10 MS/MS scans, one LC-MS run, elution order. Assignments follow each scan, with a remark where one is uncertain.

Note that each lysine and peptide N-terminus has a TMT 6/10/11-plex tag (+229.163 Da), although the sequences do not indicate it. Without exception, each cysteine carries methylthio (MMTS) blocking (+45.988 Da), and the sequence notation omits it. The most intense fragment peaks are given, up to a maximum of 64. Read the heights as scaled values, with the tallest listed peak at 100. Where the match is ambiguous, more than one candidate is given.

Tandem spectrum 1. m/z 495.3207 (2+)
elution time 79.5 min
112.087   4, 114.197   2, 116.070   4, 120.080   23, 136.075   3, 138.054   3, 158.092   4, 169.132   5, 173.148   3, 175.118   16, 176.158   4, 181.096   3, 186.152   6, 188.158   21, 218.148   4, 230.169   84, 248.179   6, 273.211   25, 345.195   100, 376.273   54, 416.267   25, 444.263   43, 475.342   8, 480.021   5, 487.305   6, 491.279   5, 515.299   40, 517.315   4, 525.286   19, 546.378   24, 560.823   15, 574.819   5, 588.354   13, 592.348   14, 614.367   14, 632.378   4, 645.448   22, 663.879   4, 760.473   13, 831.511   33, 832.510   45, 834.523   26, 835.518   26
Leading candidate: unknown
Observed mass: 988.627 Da

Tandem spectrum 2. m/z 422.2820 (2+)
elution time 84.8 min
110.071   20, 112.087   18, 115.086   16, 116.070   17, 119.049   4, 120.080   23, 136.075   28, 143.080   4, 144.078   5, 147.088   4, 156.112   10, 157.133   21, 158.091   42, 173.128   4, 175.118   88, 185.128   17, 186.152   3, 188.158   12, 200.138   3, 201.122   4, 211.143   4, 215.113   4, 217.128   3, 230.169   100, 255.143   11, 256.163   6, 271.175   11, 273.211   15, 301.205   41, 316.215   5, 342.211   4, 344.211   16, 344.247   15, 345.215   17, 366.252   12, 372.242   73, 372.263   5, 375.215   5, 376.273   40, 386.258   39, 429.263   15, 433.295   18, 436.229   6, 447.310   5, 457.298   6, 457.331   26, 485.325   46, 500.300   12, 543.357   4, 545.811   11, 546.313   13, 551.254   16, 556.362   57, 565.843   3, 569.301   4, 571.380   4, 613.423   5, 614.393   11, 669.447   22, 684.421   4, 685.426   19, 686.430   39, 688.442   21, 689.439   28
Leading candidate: no peptide assigned
Observed mass: 842.549 Da

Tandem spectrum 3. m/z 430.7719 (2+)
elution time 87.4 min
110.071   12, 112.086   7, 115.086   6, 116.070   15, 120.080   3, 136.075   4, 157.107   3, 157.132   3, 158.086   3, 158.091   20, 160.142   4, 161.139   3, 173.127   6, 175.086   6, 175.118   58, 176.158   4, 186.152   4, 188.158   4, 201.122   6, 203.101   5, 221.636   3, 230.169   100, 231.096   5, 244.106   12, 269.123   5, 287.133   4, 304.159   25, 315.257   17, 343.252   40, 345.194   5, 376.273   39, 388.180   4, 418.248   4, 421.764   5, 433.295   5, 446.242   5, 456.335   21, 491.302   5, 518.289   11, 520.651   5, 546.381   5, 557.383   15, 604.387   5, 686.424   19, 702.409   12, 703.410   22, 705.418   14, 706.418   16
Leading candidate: no reliable match
Observed mass: 859.529 Da

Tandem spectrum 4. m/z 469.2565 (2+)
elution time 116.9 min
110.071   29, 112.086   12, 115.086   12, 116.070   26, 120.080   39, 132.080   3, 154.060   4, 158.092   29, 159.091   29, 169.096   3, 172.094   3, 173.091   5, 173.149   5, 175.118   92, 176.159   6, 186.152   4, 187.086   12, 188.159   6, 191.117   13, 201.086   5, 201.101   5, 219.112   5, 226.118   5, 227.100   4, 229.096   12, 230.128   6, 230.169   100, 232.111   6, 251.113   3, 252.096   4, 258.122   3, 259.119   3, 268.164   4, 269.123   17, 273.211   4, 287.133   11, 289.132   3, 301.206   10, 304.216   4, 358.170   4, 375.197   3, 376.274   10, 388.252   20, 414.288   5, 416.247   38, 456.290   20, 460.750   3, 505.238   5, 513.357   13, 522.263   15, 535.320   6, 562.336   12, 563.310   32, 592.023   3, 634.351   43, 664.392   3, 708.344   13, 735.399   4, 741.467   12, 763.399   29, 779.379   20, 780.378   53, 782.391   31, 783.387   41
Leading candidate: unknown
Observed mass: 936.498 Da

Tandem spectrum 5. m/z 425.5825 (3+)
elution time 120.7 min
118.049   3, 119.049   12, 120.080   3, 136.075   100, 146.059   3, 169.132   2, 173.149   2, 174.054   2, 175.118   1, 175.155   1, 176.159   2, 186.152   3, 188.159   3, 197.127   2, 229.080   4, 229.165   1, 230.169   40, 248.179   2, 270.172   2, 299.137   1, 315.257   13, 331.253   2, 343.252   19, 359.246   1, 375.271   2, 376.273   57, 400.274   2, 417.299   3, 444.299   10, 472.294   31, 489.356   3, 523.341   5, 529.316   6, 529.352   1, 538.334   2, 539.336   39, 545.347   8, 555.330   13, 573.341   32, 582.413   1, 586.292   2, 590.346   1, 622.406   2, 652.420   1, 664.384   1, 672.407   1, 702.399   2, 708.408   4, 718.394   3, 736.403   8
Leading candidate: not identified
Observed mass: 1273.726 Da

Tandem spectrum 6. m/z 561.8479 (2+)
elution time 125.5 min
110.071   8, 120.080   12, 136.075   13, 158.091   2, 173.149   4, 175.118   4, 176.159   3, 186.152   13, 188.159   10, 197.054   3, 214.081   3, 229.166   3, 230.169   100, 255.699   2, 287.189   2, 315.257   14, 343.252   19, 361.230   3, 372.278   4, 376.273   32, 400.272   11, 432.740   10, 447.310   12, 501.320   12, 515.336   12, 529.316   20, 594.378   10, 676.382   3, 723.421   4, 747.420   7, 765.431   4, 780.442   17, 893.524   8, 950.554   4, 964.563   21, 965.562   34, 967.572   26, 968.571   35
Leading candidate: unassigned
Observed mass: 1121.681 Da

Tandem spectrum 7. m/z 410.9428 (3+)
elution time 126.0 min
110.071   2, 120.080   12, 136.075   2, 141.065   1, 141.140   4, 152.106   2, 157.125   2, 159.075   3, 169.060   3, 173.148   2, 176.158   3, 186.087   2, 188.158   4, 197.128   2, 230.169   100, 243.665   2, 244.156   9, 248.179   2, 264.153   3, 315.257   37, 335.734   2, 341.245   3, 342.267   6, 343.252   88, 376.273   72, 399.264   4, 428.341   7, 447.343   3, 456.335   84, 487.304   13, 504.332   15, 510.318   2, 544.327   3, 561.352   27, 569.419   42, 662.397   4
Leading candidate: IILTGQK
P(correct): 0.90
Next best: none
Elemental formula: C51[13C]8H105N11[15N]2O14
Precursor mass error: -3.8 ppm
Observed mass: 1229.807 Da
Order not shown by the fragments: none
Assignments:
141.065,internal TG-H2O
159.075,internal TG
186.087,internal GQ
230.169,tag ion
244.156,y2-NH3++
315.257,a1
343.252,b1
376.273,y1
428.341,a2
456.335,b2
487.304,y2-NH3
504.332,y2
544.327,y3-NH3
561.352,y3
569.419,b3
662.397,y4

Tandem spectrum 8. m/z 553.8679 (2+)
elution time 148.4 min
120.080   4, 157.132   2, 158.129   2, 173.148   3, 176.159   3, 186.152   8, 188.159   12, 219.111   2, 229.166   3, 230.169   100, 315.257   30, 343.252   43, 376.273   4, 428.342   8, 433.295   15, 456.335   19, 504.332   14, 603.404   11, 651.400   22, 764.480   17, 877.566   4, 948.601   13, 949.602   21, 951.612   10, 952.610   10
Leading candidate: no confident match
Observed mass: 1105.721 Da

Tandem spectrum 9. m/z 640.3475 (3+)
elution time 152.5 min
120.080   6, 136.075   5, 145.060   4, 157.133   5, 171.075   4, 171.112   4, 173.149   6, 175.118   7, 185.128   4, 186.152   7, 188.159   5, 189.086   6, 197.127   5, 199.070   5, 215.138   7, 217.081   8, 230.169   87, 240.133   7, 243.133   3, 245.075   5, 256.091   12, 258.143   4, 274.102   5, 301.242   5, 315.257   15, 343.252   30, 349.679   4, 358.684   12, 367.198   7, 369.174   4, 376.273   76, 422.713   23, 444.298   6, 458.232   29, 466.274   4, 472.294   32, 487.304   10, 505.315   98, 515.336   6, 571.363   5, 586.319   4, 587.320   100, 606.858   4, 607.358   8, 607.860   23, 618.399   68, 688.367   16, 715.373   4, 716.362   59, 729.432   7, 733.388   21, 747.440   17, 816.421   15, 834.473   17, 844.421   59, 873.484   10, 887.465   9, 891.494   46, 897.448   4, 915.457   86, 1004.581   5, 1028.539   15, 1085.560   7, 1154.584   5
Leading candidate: not identified
Observed mass: 1918.021 Da

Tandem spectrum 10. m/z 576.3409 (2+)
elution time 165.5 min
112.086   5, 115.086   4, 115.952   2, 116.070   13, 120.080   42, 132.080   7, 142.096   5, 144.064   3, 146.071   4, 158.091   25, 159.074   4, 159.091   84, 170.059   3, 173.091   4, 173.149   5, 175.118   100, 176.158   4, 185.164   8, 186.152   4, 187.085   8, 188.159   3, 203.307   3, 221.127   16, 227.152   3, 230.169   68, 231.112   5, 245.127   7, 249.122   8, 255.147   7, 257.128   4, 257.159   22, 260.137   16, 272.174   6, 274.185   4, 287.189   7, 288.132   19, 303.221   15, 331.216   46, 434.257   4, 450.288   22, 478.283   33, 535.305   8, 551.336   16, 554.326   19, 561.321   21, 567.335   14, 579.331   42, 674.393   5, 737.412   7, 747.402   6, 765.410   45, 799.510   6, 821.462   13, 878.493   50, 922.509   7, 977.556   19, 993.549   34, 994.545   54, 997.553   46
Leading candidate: TFTWLVR
P(correct): 0.85
Next best: none
Elemental formula: C53[13C]4H87N12[15N]O12
Precursor mass error: -2.5 ppm
Observed mass: 1150.667 Da
Order not shown by the fragments: none
Assignments:
112.086,imm(R-NH3)
120.080,imm(F)
158.091,y1-NH3
159.091,imm(W)
175.118,y1
221.127,internal FT-CO
230.169,tag ion
231.112,internal FT-H2O
249.122,internal FT
257.159,y2-NH3
260.137,internal TW-CO
274.185,y2
288.132,internal TW
303.221,a1
331.216,b1
450.288,a2
478.283,b2
551.336,a3
561.321,b3-H2O
567.335,parent-H2O++
579.331,b3
674.393,y5
737.412,a4
747.402,b4-H2O
765.410,b4
821.462,y6
878.493,b5
977.556,b6

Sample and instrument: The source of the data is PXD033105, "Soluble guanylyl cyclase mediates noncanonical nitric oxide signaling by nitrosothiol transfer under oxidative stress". Species listed for the study: Mus musculus and Rattus norvegicus. Protein digestion was performed with trypsin. Tandem mass spectra were obtained on Q Exactive HF.